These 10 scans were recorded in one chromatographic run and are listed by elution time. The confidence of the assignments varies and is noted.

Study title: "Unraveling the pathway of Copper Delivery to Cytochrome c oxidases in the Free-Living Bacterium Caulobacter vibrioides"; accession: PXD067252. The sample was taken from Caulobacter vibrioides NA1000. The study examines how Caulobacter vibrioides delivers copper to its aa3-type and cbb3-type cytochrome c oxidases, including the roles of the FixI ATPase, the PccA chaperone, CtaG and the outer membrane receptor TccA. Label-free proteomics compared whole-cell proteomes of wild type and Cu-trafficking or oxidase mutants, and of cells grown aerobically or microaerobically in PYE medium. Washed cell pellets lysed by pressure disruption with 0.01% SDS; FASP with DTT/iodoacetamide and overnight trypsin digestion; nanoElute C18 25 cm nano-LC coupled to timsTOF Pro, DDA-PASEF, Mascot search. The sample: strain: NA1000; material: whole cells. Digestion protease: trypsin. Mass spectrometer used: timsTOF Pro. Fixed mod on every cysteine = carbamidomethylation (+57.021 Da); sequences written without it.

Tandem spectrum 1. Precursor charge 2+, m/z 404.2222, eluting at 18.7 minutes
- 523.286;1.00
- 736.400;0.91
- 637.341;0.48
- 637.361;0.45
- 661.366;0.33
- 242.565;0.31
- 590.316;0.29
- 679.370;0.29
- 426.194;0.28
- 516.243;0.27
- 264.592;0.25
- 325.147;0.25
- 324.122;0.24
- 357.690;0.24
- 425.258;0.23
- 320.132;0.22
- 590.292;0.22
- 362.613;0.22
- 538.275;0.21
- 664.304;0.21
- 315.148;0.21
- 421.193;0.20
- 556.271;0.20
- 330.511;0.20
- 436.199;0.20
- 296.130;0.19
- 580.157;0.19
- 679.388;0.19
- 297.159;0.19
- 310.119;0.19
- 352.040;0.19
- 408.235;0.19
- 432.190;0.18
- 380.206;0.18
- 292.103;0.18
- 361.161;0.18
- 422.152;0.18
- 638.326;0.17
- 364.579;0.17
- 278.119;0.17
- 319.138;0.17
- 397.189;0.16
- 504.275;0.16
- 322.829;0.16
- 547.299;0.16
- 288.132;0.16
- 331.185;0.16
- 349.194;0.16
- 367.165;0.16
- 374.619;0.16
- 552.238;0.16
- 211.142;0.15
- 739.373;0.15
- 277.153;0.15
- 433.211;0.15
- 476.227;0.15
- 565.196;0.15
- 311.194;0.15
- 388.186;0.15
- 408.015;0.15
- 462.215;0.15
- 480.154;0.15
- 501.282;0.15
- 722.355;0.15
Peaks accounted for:
523.286  y4+
679.370  y6+
736.400  y7+
277.153  y2-NH3+
661.366  y6-H2O+
331.185  y6-H2O++
Ranking:
1) AGGVTQFK (confidence 90%)
Modifications: none
Explained intensity: 20%
From protein: Bifunctional glutamine synthetase adenylyltransferase/adenylyl-removing enzyme (glnE, Q9A4S7)

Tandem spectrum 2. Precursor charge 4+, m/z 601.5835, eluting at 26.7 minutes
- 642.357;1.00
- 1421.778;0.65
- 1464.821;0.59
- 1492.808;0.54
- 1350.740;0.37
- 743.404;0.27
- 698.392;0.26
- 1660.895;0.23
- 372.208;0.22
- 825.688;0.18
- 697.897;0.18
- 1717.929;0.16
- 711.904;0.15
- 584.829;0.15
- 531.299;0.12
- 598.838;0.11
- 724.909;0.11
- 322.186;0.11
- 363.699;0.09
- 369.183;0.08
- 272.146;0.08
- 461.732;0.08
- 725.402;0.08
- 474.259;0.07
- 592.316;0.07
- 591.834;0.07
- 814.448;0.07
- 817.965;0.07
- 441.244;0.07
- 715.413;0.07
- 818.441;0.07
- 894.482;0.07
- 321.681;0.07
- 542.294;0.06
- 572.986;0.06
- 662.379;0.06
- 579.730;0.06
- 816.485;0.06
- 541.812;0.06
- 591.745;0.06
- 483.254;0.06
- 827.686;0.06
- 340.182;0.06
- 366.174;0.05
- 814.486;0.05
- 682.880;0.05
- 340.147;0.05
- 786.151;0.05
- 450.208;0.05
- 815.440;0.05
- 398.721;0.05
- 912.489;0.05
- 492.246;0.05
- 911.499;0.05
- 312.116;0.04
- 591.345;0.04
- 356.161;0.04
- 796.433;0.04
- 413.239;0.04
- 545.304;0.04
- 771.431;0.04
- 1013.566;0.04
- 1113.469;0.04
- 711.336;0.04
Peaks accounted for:
545.304  y4+
642.357  y5+
321.681  y5++
743.404  y6+
372.208  y6++
814.448  y7+
911.499  y8+
366.174  b5+
542.294  b12++
591.834  b13++
1350.740  b15+
1421.778  b16+
1492.808  b17+
1660.895  b19+
725.402  y6-H2O+
363.699  y6-NH3++
796.433  y7-H2O+
398.721  y7-H2O++
894.482  y8-NH3+
483.254  y9-NH3++
912.489  b10-NH3+
1464.821  a17+
Ranking:
1) GPGGPPRGPRPGVPAAAPATPEIQR (confidence 90%)
Modifications: none
Explained intensity: 58%
From protein: Translation initiation factor IF-2 (infB, Q9AC25)

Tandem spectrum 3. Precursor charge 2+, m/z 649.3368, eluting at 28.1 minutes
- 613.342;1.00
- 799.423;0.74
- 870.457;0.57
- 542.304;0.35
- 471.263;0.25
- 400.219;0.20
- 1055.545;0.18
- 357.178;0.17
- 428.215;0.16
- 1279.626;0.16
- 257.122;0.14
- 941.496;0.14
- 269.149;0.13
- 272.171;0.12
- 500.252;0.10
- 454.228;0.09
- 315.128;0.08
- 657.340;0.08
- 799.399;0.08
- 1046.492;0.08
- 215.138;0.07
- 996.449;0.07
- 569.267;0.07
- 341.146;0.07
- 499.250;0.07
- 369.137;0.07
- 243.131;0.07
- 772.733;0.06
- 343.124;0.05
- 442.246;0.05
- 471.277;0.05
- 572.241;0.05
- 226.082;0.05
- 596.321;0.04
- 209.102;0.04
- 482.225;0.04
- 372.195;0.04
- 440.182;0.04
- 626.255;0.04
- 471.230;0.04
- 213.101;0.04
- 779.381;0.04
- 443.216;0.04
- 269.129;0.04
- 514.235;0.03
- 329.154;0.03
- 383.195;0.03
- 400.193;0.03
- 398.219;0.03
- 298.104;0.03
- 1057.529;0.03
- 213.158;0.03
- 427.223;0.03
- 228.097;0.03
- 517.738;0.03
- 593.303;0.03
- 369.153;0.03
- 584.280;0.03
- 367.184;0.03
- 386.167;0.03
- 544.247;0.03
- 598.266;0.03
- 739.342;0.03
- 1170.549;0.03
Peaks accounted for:
272.171  y2+
471.263  y4+
542.304  y5+
613.342  y6+
799.423  y7+
400.219  y7++
870.457  y8+
941.496  y9+
1055.545  y10+
243.131  b2+
357.178  b3+
428.215  b4+
499.250  b5+
596.321  y6-NH3+
427.223  y8-NH3++
584.280  y11-NH3++
482.225  b5-NH3+
739.342  b7-NH3+
215.138  a2+
257.122  internal-NAA
315.128  internal-ENA
386.167  internal-ENAA
Ranking:
1) LENAAWAAAQPR (confidence 99%)
Modifications: none
Explained intensity: 68%
From protein: Glycosyltransferase hfsG (hfsG, A0A0H3C998)

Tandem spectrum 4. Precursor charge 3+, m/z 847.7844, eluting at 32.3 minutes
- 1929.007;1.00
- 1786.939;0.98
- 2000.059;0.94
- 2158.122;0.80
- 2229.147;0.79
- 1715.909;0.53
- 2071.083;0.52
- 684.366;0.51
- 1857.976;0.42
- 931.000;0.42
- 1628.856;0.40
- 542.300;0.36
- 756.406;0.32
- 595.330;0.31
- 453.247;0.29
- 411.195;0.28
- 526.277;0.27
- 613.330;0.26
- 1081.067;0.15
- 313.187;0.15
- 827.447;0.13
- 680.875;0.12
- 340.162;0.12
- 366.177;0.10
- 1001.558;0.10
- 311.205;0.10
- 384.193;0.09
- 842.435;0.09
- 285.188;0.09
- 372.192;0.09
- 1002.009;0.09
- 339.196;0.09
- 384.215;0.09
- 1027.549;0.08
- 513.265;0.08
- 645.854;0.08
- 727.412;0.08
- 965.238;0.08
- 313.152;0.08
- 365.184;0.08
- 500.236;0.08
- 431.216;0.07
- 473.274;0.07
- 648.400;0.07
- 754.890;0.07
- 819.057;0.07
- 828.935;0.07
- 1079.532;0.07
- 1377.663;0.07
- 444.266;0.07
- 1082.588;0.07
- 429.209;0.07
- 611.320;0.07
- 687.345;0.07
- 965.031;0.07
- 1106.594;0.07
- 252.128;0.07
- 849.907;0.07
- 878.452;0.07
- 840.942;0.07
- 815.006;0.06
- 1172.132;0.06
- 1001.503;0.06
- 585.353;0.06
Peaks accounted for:
1628.856  y16+
1715.909  y17+
1786.939  y18+
1857.976  y19+
1929.007  y20+
2000.059  y21+
2071.083  y22+
2158.122  y23+
2229.147  y24+
313.187  b4+
542.300  b7+
613.330  b8+
684.366  b9+
453.247  b6-H2O+
Ranking:
1) AGAIASAAAAASPATAPAPVGRPNPMPR (confidence 90%)
Modifications: none
Explained intensity: 60%
From protein: Endoglucanase H (CCNA_02137, A0A0H3C9N9)

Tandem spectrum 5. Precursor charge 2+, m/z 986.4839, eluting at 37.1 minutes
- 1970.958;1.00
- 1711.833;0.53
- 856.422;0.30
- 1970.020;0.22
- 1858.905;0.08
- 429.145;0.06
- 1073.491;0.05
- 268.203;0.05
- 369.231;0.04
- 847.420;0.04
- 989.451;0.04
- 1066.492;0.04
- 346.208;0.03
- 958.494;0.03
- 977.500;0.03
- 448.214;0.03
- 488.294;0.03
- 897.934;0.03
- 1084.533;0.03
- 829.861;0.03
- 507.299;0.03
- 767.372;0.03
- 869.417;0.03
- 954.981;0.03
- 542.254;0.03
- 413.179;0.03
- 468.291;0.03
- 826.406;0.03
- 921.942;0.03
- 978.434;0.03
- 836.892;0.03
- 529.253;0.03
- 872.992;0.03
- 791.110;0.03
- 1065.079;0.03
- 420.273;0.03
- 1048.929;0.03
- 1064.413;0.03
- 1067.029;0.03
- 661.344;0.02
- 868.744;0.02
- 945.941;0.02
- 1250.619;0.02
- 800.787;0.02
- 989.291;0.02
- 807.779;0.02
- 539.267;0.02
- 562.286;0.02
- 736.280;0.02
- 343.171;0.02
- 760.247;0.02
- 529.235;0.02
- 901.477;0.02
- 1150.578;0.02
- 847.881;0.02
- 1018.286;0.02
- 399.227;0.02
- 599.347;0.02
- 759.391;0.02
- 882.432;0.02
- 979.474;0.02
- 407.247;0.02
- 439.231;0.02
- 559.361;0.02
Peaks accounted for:
448.214  y4+
1073.491  y9+
1711.833  y16+
856.422  y16++
529.253  b5+
847.420  y16-H2O++
882.432  b9-NH3+
413.179  internal-PNGGS
Ranking:
1) LM(ox)PNGGSLITM(ox)TYLGSER (confidence 30%)
2) IM(ox)PNGGSLITM(ox)TYLGSER (confidence 30%)
3) other (confidence 40%)

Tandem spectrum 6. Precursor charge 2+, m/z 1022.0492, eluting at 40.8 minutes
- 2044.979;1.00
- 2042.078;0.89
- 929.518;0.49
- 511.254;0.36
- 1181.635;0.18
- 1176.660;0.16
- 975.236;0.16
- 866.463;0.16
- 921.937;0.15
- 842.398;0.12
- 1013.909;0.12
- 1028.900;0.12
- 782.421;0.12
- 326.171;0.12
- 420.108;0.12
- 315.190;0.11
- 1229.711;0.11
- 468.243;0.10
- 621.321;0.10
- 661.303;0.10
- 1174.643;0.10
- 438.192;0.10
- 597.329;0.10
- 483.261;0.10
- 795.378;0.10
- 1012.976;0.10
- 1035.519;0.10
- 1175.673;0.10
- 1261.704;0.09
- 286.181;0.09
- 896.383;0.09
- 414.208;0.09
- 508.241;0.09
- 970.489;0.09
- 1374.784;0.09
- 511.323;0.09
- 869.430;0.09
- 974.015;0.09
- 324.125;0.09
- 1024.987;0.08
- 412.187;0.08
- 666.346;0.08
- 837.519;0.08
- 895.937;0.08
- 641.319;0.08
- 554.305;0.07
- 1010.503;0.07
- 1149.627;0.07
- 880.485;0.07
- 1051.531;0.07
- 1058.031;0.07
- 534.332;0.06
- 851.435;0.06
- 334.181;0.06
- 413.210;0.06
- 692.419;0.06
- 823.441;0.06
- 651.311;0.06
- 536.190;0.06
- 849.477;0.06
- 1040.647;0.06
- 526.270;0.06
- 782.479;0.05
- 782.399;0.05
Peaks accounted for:
534.332  y4+
692.419  y6+
1174.643  y11+
1261.704  y12+
1374.784  y13+
929.518  y18++
412.187  b4+
511.254  b5+
782.399  b8+
869.430  b9+
651.311  b7-H2O+
851.435  b9-H2O+
483.261  a5+
Ranking:
1) ANPEVSAISPQISGSAFLVR (confidence 90%)
Modifications: none
Explained intensity: 21%
From protein: ABC-type transport system involved in lipoprotein release, permease component LolE (lolE, A0A0H3C6Z9)

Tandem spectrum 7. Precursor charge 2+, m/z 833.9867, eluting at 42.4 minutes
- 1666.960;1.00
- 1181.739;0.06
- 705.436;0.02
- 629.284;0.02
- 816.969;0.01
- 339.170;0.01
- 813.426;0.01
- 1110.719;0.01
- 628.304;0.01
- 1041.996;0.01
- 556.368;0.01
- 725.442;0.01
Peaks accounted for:
1110.719  y11+
1181.739  y12+
705.436  y14++
628.304  b7+
725.442  y7-NH3+
1666.960  prec+
Ranking:
1) GAELDAAALIAAGVIRR (confidence 90%)
Modifications: none
Explained intensity: 93%
From protein: Large ribosomal subunit protein uL15 (rplO, B8H4F3)

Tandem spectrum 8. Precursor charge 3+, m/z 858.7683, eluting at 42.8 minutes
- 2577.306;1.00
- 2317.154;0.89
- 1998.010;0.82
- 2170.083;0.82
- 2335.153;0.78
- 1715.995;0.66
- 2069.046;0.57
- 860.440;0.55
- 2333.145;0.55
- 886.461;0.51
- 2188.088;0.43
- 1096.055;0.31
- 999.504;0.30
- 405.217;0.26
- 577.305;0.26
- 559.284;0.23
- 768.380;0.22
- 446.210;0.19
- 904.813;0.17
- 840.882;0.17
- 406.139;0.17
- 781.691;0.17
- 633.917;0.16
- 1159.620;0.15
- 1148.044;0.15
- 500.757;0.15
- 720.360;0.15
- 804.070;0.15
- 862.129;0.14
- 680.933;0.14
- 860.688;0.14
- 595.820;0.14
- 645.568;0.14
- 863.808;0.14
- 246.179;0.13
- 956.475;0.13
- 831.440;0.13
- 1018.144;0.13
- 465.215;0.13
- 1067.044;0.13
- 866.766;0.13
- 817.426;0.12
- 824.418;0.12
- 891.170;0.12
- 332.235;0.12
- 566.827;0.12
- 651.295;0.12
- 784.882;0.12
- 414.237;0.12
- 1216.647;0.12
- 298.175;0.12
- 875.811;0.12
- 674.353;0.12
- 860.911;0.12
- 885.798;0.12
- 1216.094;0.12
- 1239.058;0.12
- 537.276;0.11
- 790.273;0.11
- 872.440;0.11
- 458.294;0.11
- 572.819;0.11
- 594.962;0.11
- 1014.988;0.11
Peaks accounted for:
246.179  y2+
999.504  y8+
1998.010  y17+
2069.046  y18+
2170.083  y19+
2333.145  y20+
405.217  b4+
577.305  b6+
674.353  b7+
559.284  b6-H2O+
Ranking:
1) GAIYTAPTNHVLHEAHEVAMWVK (confidence 90%)
Modifications: none
Explained intensity: 26%
From protein: NADH-quinone oxidoreductase chain L (nuoL, A0A0H3C8S0)

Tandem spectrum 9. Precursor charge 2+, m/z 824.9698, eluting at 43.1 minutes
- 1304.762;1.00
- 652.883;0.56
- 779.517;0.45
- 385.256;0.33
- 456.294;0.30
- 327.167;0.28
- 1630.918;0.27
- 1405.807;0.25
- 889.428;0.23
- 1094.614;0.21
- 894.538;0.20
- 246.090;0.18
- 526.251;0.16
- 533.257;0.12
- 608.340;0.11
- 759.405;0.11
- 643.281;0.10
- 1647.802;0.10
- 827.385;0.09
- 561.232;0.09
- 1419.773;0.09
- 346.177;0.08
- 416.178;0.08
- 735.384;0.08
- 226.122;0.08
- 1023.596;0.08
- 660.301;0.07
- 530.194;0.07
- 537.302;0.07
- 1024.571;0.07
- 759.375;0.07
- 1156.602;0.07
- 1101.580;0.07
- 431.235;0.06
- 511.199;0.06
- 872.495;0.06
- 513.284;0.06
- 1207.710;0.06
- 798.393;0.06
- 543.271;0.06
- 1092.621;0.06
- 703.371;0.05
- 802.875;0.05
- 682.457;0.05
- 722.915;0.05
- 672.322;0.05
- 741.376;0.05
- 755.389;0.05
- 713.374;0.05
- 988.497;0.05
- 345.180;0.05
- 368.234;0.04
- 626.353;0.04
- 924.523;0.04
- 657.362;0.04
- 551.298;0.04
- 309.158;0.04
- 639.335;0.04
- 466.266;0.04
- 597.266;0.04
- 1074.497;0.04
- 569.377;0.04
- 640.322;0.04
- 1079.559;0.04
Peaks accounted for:
385.256  y3+
456.294  y4+
569.377  y5+
682.457  y6+
779.517  y7+
894.538  y8+
1023.596  y9+
1094.614  y10+
1207.710  y11+
1304.762  y12+
652.883  y12++
1405.807  y13+
345.180  b4+
626.353  b7+
755.389  b8+
368.234  y3-NH3+
226.122  b3-H2O+
327.167  b4-H2O+
537.302  b6-H2O+
608.340  b7-H2O+
526.251  internal-PLAED
Ranking:
1) AATTPLAEDPLLAPLR (confidence 99%)
Modifications: none
Explained intensity: 58%
From protein: Conserved hypothetical cytosolic protein (CCNA_01109, A0A0H3C8N6)

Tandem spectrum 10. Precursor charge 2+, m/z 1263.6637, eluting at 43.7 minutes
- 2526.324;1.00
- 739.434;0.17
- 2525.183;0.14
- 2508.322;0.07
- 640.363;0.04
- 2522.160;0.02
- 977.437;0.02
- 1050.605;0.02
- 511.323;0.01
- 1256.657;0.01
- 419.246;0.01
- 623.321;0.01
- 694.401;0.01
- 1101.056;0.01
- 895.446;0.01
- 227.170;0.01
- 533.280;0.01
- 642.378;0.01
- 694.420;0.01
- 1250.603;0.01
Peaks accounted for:
419.246  y3+
533.280  y4+
977.437  y9+
1101.056  y21++
511.323  b5+
640.363  b6+
739.434  b7+
1050.605  b10+
2526.324  prec+
Ranking:
1) ILVGQEVPITTGEVLGDSNANPFR (confidence 90%)
Modifications: none
Explained intensity: 80%
From protein: Type II secretion pathway protein D (pulD, A0A0H3C3Y1)